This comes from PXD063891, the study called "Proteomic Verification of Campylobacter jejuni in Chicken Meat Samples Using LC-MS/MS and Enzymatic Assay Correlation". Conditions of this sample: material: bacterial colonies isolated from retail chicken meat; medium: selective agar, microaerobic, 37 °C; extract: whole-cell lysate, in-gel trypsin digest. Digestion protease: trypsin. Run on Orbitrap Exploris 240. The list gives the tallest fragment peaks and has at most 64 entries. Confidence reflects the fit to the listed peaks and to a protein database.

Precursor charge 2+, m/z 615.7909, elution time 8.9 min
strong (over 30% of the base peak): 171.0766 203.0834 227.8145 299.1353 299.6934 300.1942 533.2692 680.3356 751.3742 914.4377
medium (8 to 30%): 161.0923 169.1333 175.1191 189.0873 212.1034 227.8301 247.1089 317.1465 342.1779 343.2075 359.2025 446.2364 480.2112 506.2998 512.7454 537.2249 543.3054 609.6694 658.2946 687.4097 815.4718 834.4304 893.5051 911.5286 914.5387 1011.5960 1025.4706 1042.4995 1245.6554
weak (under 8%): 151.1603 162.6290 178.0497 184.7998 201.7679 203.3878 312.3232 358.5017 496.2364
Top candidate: STQYAFSSPSR
Assignment confidence: secure
Modifications: none | Calculated monoisotopic mass: 1229.5677 Da | Matched intensity: 56% | Backbone bonds with an ion: 8 of 10 | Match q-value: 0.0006 | Measured neutral mass: 1229.567 Da
Fragment assignments: [(161.0923, "a2"), (171.0766, "b2-H2O"), (175.1191, "y1"), (189.0873, "b2"), (299.1353, "b3-H2O"), (317.1465, "b3"), (342.1779, "y3-NH3"), (359.2025, "y3"), (446.2364, "y4"), (480.2112, "b4"), (512.7454, "y9-H2O++"), (533.2692, "y5"), (680.3356, "y6"), (751.3742, "y7"), (914.4377, "y8"), (1025.4706, "y9-NH3"), (1042.4995, "y9")]